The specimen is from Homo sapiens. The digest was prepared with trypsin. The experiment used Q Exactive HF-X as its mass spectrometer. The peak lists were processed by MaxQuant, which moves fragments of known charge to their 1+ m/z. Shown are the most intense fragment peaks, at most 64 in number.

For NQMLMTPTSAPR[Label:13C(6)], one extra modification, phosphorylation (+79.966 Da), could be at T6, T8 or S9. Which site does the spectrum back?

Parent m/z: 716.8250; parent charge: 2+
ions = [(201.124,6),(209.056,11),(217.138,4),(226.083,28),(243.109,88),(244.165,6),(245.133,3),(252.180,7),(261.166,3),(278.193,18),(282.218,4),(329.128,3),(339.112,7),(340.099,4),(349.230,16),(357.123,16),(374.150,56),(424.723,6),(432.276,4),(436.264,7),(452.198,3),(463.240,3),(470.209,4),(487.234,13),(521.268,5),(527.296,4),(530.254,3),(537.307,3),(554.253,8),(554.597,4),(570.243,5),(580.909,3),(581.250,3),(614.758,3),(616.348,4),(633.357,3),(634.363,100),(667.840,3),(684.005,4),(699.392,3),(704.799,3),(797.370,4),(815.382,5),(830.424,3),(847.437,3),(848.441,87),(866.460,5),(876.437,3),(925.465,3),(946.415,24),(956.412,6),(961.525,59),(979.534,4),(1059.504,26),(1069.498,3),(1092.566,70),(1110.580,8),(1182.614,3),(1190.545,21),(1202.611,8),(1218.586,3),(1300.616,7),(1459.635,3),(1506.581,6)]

NQMLMT[Phospho]PTSAPR[Label:13C(6)], with T6 as the site. Judged by y5 at 537.307 and y6 at 634.363, the fit is to T6 and not to T8. Placement on T6 fits y4 at 436.264, y5 at 537.307 and y6 at 634.363; placement on S9 does not.

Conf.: near certain
Peak assignments:
  217.138 int ML-28
  226.083 b2-17
  243.109 b2
  245.133 int ML
  261.166 y2-17
  278.193 y2
  349.230 y3
  357.123 b3-17
  374.150 b3
  424.723 y8-98^2+
  436.264 y4
  470.209 b4-17
  487.234 b4
  530.254 y9^2+
  537.307 y5
  616.348 y6-18
  634.363 y6
  667.840 p-98^2+
  797.370 y7-18
  815.382 y7
  848.441 y8-98
  946.415 y8
  961.525 y9-98
  1059.504 y9
  1092.566 y10-98
  1190.545 y10